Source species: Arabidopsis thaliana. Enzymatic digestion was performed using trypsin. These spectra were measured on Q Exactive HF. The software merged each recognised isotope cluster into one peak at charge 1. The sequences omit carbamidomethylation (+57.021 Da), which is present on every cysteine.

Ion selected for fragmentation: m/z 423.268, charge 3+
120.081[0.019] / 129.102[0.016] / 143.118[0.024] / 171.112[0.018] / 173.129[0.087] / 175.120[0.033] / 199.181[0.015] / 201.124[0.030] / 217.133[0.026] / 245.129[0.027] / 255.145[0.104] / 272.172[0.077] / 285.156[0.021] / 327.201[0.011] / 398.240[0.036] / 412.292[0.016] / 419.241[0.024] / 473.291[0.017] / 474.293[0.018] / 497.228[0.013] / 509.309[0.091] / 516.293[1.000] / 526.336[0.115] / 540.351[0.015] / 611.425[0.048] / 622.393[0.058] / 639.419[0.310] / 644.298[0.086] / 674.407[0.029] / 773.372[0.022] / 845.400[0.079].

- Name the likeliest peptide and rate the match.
  KLAVNLIPFPR
Reliability: 99%

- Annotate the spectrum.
  120.08  imm. F
143.12  internal AV-CO
171.11  internal AV
175.12  y1
217.13  internal PF-CO
245.13  internal PF
255.15  y2-NH3
272.17  y2
285.16  internal AVN
327.20  internal VNL
398.24  internal LAVN
412.29  b4
419.24  y3
509.31  b5-NH3
516.29  y4
526.34  b5
611.43  a6
622.39  b6-NH3
639.42  b6

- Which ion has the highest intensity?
  The ion y4 accounts for m/z 516.293: the last 4 residues (PFPR), charge 1+.